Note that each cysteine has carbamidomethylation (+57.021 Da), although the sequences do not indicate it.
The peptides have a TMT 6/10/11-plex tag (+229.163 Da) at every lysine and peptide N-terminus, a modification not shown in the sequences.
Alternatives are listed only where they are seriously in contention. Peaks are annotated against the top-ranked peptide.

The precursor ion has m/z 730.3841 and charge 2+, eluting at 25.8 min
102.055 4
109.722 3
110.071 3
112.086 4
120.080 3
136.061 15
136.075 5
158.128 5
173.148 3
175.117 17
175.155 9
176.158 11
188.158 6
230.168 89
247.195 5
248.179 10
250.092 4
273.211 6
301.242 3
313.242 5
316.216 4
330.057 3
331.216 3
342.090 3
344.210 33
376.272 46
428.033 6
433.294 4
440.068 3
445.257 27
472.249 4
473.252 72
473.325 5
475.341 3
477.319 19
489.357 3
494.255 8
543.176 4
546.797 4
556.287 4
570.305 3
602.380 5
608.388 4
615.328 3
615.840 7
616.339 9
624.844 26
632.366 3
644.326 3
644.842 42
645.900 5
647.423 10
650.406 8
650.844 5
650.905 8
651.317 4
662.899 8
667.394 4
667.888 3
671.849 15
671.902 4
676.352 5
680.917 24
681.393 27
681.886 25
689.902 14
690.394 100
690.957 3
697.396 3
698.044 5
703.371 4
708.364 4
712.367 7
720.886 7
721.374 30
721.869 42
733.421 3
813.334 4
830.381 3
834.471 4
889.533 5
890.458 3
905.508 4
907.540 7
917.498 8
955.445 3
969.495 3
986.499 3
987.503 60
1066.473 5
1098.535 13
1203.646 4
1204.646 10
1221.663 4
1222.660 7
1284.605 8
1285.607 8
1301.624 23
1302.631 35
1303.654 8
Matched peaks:
E immonium 102.055
Y immonium 136.075
whole tag 230.168
a1 316.216
b1 344.210
y1 376.272
a2 445.257
b2 473.252
y2 477.319
y6 2+ 494.255
b3 570.305
y4 647.423
prec-H3PO4 2+ 681.393
prec-H2O 2+ 721.374
prec-NH3 2+ 721.869
b4 813.334
y5 890.458
y6-H2O 969.495
y6 987.503
b7-H2O 1066.473
y7-H2O 1098.535
Potential peptides:
1. NEPY[Phospho]GITK (0.99)
Modifications: phosphorylation on Y4
Calculated monoisotopic mass: 1458.7525 Da
Precursor error: +0.8 ppm
Bond coverage: 6 of 7
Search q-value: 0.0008
Protein: Aldehyde-alcohol dehydrogenase (adhE, P33744)
Position in protein: 92-99
Organism: Clostridium acetobutylicum
Neutral mass: 1458.754 Da

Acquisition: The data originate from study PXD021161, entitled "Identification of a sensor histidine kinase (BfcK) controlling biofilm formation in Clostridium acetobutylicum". The sample was prepared from Clostridium acetobutylicum. Recorded for this sample: medium: P2 fermentation medium. The proteins were cleaved with trypsin. The instrument was Q Exactive, and the fragmentation method was HCD.